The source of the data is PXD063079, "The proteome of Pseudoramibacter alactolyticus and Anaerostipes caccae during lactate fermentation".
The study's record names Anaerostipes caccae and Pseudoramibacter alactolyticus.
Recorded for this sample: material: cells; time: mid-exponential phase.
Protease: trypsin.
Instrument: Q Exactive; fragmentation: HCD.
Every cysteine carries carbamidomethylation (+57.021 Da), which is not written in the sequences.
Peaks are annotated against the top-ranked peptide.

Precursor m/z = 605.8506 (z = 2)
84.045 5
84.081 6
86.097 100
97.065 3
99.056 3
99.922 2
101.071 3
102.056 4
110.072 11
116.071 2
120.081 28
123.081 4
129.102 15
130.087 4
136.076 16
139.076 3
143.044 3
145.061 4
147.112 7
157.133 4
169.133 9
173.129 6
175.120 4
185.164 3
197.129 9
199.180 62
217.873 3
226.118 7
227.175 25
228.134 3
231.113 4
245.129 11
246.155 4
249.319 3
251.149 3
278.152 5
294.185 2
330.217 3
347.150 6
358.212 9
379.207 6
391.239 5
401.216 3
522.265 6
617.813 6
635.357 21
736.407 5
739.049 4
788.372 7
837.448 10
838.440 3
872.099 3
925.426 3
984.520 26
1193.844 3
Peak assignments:
- y1+, 147.11
- y2+, 278.15
- y3+, 391.24
- y5+, 635.36
- y6+, 736.41
- y7+, 837.45
- y8+, 984.52
- b2+, 227.18
- y1-H2O+, 129.10
- y1-NH3+, 130.09
- a2+, 199.18
- internal PF, 245.13
- internal PFI, 358.21
- K-NH3 immonium, 84.08
- L/I immonium, 86.10
- F immonium, 120.08
Peptide candidates:
* LIFTTPFIMK (high, 99%)
Modified residues: none
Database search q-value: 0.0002
Protein match: CRISPR-associated protein, Cmr3 family (cmr3, B0M906)
Location: 263-272
Taxon: Anaerostipes caccae
Stretches of unproven order: P6-F7